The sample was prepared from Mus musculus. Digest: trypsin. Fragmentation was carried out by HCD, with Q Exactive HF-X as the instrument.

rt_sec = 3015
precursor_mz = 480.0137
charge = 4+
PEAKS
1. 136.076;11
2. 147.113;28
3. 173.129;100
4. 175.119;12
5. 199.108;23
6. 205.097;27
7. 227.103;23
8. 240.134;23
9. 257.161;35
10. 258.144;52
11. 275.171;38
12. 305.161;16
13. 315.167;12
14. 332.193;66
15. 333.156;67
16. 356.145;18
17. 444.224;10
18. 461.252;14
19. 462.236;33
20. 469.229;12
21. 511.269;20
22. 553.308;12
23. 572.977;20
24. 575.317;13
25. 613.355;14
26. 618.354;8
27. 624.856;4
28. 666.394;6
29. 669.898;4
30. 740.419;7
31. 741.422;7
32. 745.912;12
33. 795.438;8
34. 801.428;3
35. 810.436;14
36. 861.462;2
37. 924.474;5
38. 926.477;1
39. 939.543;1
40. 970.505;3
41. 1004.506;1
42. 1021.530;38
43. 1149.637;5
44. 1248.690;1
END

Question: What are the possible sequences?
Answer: TVPEELVKPEELSKYR
Match confidence: near certain, 99%

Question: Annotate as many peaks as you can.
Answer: 173.129 [a2]; 1021.530 [y8]; 572.977 [y14^3+]; 511.269 [y8^2+]; 356.145 [int PEE]; 810.436 [y13^2+]; 575.317 [y9^2+]; 175.119 [y1]; 469.229 [int PEEL]; 745.912 [y12^2+]; 553.308 [y4]; 136.076 [imm(Y)]; 795.438 [y6]; 666.394 [y5]; 924.474 [y7]; 1149.637 [y9]; 624.856 [y10^2+]; 801.428 [y13-H2O^2+]; 1004.506 [y8-NH3]; 1248.690 [y10]